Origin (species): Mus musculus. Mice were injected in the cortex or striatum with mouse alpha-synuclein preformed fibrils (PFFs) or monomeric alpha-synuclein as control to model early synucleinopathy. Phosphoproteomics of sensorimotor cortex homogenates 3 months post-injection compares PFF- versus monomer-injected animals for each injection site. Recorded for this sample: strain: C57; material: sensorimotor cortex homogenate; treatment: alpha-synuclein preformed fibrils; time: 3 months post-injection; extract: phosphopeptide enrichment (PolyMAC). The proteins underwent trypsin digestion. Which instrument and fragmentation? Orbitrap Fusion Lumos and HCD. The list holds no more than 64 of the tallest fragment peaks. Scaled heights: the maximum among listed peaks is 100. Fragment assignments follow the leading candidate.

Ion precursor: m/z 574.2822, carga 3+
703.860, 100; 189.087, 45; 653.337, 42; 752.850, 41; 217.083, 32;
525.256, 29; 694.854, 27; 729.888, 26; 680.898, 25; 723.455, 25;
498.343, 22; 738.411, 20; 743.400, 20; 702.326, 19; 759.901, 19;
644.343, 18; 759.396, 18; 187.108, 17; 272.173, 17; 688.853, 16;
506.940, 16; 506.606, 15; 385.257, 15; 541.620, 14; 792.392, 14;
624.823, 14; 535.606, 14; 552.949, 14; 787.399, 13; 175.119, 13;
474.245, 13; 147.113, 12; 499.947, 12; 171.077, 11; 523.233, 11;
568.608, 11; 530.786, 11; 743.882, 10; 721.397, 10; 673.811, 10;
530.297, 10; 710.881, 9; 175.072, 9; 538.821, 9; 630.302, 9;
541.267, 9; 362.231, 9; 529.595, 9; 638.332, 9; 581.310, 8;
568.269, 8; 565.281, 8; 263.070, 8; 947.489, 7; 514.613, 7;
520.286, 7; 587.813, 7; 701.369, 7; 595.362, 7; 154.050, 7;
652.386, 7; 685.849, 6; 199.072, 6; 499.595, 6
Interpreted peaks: y1 at 175.119, b2-CH4SO at 199.072, b2 at 263.070, y2 at 272.173, y6²⁺ at 362.231, y3 at 385.257, y4 at 498.343, y9-H3PO4²⁺ at 538.821, precursor-H3PO4³⁺ at 541.620, precursor-CH4SO³⁺ at 552.949, precursor-H2O³⁺ at 568.269, precursor-NH3³⁺ at 568.608, y9²⁺ at 587.813, y10-H3PO4²⁺ at 595.362, y10²⁺ at 644.343, y11-H3PO4²⁺ at 652.386, y12-H3PO4²⁺ at 680.898, y11²⁺ at 701.369, y6 at 723.455, y12²⁺ at 729.888, y13-H3PO4²⁺ at 738.411, y13²⁺ at 787.399
Putative IDs:
* M(+15.99)DGNLRQS(+79.97)PQLLPR | 0.99
PTMs: oxidation on M1 and phosphorylation on S8
Formula: C68H118N23O25PS
Calculated mass: 1719.8128 Da
Error: +7.0 ppm
Backbone bonds with an ion: 10 of 13
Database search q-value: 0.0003
From protein: Metaxin (Mtx3, D3YTP3)
Residues: 277-290
Species: Mus musculus